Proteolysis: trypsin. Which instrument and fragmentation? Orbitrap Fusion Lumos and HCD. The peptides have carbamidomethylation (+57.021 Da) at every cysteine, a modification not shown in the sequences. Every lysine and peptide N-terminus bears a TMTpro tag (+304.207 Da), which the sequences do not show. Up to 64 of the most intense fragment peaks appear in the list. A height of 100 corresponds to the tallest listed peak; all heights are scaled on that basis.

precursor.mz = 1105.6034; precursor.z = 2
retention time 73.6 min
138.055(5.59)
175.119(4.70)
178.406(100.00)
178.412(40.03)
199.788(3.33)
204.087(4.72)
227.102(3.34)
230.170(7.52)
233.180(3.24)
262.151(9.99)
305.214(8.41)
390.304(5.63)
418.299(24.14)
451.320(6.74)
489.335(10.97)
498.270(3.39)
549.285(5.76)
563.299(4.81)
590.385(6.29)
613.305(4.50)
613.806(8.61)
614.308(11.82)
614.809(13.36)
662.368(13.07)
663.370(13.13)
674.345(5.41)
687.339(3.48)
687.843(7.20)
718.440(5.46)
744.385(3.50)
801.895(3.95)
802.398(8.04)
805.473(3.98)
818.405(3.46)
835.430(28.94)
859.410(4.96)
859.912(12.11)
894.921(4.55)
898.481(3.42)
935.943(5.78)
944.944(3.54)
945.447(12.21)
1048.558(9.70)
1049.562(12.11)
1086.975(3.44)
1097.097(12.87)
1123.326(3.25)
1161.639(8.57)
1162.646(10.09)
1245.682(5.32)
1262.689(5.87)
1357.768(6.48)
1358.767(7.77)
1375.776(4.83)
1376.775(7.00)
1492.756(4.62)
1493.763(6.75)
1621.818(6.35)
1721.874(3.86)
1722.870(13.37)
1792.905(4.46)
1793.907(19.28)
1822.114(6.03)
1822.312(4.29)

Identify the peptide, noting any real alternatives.
LATQSNEITIPVTFESR
Certainty: 99%
Runners-up: -

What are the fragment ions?
175.119 y1; 262.151 y2; 835.430 y7; 1049.562 y9; 1162.646 y10; 1492.756 y13; 1721.874 y15; 1792.905 y16; 418.299 b1; 489.335 b2; 590.385 b3; 718.440 b4; 805.473 b5; 1048.558 b7; 1161.639 b8; 1262.689 b9; 1375.776 b10; 818.405 y7-NH3; 802.398 y14-NH3++; 1357.768 b10-H2O; 390.304 a1; 1097.097 prec-NH3++; 305.214 cleaved tag; 1358.767 b10-H2O isotope; 1376.775 b10 isotope; 1493.763 y13 isotope

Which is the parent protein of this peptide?
Heat shock protein beta-1 (HSPB1, P04792), residues 172 to 188.

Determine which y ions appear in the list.
y1, y2, y7, y9, y10, y13, y15 and y16.

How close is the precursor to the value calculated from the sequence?
The calculated m/z comes out at 1105.6030, for an error of +0.3 ppm.

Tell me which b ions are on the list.
b1, b2, b3, b4, b5, b7, b8, b9 and b10.